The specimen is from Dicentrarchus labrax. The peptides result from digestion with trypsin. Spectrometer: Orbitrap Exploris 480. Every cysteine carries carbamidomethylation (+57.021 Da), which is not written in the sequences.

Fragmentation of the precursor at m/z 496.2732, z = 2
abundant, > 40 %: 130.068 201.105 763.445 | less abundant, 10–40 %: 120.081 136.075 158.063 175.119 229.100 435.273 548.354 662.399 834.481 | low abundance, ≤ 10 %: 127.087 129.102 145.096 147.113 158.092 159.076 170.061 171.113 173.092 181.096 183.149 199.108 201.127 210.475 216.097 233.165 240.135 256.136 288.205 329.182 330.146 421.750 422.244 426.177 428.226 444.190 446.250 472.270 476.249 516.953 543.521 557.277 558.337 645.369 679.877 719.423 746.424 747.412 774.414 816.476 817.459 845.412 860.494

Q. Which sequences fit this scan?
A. (+26)-MATNLFIR
Certainty: strong

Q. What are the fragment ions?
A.
120.081	F immonium
130.068	a1
145.096	internal AT-CO
158.063	b1
158.092	y1-NH3
173.092	internal AT
175.119	y1
201.105	a2
216.097	internal TN
229.100	b2
288.205	y2
329.182	internal TNL
330.146	b3
426.177	b4-H2O
435.273	y3
444.190	b4
476.249	internal TNLF
548.354	y4
557.277	b5
645.369	y5-NH3
662.399	y5
746.424	y6-NH3
763.445	y6
816.476	y7-H2O
817.459	y7-NH3
834.481	y7

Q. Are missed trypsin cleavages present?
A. No.

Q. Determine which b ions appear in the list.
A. b1, b2, b3, b4 and b5.